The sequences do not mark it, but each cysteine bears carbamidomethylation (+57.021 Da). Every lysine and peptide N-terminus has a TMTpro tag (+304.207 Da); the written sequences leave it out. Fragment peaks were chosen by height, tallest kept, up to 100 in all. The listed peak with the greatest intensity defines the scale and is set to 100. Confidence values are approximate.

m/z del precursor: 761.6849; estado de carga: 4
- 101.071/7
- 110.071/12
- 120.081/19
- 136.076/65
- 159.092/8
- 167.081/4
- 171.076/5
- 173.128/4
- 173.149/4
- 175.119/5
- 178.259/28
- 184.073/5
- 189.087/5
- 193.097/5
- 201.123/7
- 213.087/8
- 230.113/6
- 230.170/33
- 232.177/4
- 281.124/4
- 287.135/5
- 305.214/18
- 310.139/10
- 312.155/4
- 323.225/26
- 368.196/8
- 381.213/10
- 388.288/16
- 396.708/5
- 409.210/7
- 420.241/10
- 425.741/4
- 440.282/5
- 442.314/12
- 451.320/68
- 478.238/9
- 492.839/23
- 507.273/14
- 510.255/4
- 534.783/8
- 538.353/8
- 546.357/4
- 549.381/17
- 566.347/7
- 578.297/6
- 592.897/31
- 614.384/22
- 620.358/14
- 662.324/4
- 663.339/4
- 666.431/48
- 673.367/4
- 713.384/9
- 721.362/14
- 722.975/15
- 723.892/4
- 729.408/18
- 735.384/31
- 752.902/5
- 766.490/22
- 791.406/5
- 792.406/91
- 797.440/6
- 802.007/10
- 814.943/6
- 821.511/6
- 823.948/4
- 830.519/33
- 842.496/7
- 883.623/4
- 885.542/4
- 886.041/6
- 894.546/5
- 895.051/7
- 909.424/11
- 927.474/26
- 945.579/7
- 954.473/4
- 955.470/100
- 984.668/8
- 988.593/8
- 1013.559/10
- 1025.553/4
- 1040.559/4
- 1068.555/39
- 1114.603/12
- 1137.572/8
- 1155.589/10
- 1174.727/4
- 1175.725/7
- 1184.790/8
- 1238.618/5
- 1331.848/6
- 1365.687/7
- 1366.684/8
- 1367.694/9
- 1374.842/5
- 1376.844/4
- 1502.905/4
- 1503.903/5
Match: DSLDGYISTQGASLFSLTKK
How sure: very high
Mods: only the fixed ones | Chemical formula: C118[13C]21H226N26[15N]6O42 | Calculated monoisotopic mass: 3042.7059 Da | Explained intensity: 65% | From protein: Plasminogen (Plg, P20918) | Precursor neutral mass: 3042.710 Da | Termini: one end was not made by the enzyme
Ion assignments: [(101.071, "Imm-Q"), (120.081, "Imm-F"), (136.076, "Imm-Y"), (171.076, "internal-ST-H2O"), (173.128, "internal-SL-CO"), (189.087, "internal-ST"), (201.123, "internal-SL"), (230.113, "internal-TQ"), (287.135, "internal-TQG"), (305.214, "intact tag"), (420.241, "b1"), (442.314, "y2^2"), (451.320, "y1"), (492.839, "y3^2"), (507.273, "b2"), (549.381, "y4^2"), (592.897, "y5^2"), (620.358, "b3"), (666.431, "y6^2"), (722.975, "y7^2"), (735.384, "b4"), (766.490, "y8^2"), (792.406, "b5"), (802.007, "y9^2"), (821.511, "y10-H2O^2"), (830.519, "y10^2"), (883.623, "y2"), (885.542, "y11-H2O^2"), (886.041, "y11-NH3^2"), (894.546, "y11^2"), (895.051, "y11^2 iso1"), (927.474, "a6"), (955.470, "b6"), (984.668, "y3"), (988.593, "y13^2"), (1040.559, "a7"), (1068.555, "b7"), (1137.572, "b8-H2O"), (1155.589, "b8"), (1184.790, "y5"), (1238.618, "b9-H2O"), (1331.848, "y6"), (1366.684, "b10-H2O"), (1367.694, "b10-H2O iso1")]

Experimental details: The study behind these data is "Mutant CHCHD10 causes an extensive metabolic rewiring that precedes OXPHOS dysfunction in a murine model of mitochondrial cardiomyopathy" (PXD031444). Sample: Mus musculus. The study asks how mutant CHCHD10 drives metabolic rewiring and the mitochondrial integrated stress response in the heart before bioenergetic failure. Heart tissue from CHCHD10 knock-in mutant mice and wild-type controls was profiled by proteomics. Digestion of the proteins employed trypsin. MS instrument: Orbitrap Fusion Lumos | fragmentation: HCD.